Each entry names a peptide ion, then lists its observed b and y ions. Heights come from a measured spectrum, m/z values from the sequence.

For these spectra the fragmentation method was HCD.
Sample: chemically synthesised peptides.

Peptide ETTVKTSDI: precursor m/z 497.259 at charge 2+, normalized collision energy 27
132.102	62	y1
231.098	16	b2
247.129	33	y2
331.690	1	y6^2
332.145	2	b3
334.161	3	y3
382.213	8	y7^2
432.737	2	y8^2
435.209	8	y4
563.304	100	y5
662.372	38	y6
747.388	2	b7
763.420	66	y7
862.415	20	b8
864.467	6	y8

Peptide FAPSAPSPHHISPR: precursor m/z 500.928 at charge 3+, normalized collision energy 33
175.119	4	y1
219.113	21	b2
272.172	5	y2
305.177	21	y5^2
359.204	18	y3
373.706	10	y6^2
422.233	45	y7^2
465.749	9	y8^2
472.288	23	y4
514.275	100	y9^2
549.794	60	y10^2
593.310	82	y11^2
609.347	28	y5
641.836	60	y12^2
677.355	2	y13^2
746.406	6	y6
843.458	15	y7
930.490	6	y8
1027.543	16	y9
1185.612	2	y11

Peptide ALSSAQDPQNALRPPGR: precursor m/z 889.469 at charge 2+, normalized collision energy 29
175.119	2	y1
426.246	11	y4
553.315	100	y10^2
673.315	4	b7
1105.623	6	y10
1352.692	4	b13

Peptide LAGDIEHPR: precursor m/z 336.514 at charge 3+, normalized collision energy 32
175.119	39	y1
185.128	7	b2
205.119	16	y3^2
269.640	5	y4^2
272.172	94	y2
326.182	10	y5^2
357.177	6	b4
383.696	8	y6^2
409.231	90	y3
412.206	6	y7^2
538.273	100	y4
651.357	40	y5
766.384	18	y6
823.406	16	y7